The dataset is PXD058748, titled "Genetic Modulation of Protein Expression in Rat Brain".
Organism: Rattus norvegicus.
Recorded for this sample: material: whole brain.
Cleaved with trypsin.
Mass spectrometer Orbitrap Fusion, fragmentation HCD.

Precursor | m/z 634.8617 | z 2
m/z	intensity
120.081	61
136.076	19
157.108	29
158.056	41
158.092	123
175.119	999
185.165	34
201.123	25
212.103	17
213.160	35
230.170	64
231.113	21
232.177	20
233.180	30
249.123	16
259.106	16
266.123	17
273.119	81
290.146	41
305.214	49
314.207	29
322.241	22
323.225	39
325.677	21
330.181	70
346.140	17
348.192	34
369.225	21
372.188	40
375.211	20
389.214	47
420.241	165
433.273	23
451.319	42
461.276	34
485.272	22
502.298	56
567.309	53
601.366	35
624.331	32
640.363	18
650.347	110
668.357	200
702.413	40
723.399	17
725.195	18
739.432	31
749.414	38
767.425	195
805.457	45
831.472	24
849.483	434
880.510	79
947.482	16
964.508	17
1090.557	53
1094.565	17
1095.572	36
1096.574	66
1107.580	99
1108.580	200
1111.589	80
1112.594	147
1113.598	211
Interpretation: (tmtpro)-DFTVLVDR (confidence 99%)
Calculated mass: 1267.7097 Da; Precursor mass error: -0.7 ppm; Share of listed intensity explained: 69%; Bonds covered: 7 of 7; Protein: Peroxisomal ATPase PEX1 (Pex1, D3ZZB2); Residues: 783-790; Taxon: Rattus norvegicus; Order not shown by the fragments: none
Fragment matches: {"F immonium": 120.081, "y1-H2O": 157.108, "y1-NH3": 158.092, "y1": 175.119, "VL-CO internal": 185.165, "TV internal": 201.123, "VL internal": 213.160, "FT-H2O internal": 231.113, "FT internal": 249.123, "y2-NH3": 273.119, "y2": 290.146, "whole tag": 305.214, "TVL internal": 314.207, "FTV-H2O internal": 330.181, "FTV internal": 348.192, "y3-NH3": 372.188, "y3": 389.214, "b1": 420.241, "FTVL internal": 461.276, "y4-NH3": 485.272, "y4": 502.298, "b2": 567.309, "y5": 601.366, "a3": 640.363, "b3-H2O": 650.347, "b3": 668.357, "y6": 702.413, "a4": 739.432, "b4-H2O": 749.414, "b4": 767.425, "y7-H2O": 831.472, "y7": 849.483, "b5": 880.510}